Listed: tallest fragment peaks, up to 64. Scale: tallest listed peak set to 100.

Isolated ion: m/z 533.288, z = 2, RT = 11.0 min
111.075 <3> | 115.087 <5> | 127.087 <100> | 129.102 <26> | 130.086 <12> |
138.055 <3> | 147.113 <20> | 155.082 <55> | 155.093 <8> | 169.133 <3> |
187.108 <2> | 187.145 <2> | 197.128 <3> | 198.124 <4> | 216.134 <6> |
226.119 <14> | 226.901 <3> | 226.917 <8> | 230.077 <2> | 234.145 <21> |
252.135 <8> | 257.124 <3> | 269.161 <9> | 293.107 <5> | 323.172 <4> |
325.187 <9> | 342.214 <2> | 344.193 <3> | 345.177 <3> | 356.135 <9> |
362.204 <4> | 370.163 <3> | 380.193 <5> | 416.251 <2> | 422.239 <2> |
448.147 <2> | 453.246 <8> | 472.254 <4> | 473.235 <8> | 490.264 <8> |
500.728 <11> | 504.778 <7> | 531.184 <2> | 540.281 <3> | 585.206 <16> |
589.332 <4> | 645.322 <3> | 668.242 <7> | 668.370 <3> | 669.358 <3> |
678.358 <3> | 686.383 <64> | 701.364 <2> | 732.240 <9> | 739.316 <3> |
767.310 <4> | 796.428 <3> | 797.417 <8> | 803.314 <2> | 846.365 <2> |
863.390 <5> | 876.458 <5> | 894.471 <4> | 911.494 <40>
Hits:
1. GPPQPVQQSK [99%]
PTMs: none
Elemental formula: C46H76N14O15
Calculated monoisotopic mass: 1064.5615 Da
Intensity explained: 77%
Bond coverage: 9 of 9
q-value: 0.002
Source protein: Synaptobrevin (P47194)
Neutral mass: 1064.561 Da
Peak identities: 147.113: y1 | 234.145: y2 | 362.204: y3 | 490.264: y4 | 589.332: y5 | 686.383: y6 | 911.494: y8 | 504.778: y9^2 | 155.082: b2 | 252.135: b3 | 380.193: b4 | 129.102: y1-18 | 130.086: y1-17 | 216.134: y2-18 | 344.193: y3-18 | 345.177: y3-17 | 472.254: y4-18 | 473.235: y4-17 | 668.370: y6-18 | 669.358: y6-17 | 796.428: y7-18 | 797.417: y7-17 | 894.471: y8-17 | 127.087: a2 | 169.133: int PV-28 | 197.128: int PV | 198.124: int PQ-28 | 226.119: int PQ | 257.124: int QQ | 323.172: int PPQ | 325.187: int QPV | 422.239: int PQPV | 453.246: int QPVQ | 540.281: int PVQQS | 678.358: int PQPVQQ

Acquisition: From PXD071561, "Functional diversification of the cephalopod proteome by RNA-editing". The sample comes from Doryteuthis pealeii. The protease used was trypsin. The measurements used Orbitrap Exploris 480 as the mass spectrometer and HCD for fragmentation.